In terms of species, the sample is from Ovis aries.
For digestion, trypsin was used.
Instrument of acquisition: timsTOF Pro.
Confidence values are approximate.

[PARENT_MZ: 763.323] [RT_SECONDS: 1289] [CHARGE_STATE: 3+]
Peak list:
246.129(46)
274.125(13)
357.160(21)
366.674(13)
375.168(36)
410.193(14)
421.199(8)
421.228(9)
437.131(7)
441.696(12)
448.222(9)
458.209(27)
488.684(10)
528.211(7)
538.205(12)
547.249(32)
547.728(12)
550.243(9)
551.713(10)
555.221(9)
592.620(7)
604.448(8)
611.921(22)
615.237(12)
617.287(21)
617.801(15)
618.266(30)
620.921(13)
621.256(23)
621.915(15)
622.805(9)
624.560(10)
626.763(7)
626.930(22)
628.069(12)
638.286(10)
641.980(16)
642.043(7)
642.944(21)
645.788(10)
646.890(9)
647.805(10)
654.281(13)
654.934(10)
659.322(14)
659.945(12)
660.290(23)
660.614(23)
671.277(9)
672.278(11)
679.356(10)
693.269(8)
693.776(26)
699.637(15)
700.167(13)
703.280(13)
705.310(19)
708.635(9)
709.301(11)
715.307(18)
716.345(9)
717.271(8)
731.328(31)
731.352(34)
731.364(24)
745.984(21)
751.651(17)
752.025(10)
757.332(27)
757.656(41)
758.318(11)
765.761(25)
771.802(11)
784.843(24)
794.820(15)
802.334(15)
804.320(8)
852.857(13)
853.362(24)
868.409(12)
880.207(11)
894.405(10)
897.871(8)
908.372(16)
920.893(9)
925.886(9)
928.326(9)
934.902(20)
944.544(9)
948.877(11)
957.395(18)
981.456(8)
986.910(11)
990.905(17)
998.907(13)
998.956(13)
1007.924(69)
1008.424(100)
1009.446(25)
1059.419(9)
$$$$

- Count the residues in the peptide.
  It has 19 residues.

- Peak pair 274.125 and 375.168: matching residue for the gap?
  A gap of 101.043 fits threonine (T), residue mass 101.048.

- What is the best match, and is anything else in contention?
  C[Carbamidomethyl]LTTDEYDGHTTYPSHVYE
Confidence: very strong
Other possibilities: n/a

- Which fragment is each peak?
  246.129,a2
274.125,b2
357.160,b3-H2O
375.168,b3
410.193,y3
458.209,b4-H2O
547.249,y4
617.287,y10 2+
645.788,y11 2+
672.278,y17 3+
731.328,y6
757.656,parent-NH3 3+
784.843,y13 2+
894.405,y7
897.871,y15-H2O 2+
957.395,y16 2+
998.907,y17-H2O 2+
1007.924,y17 2+
1008.424,y17 2+ 13C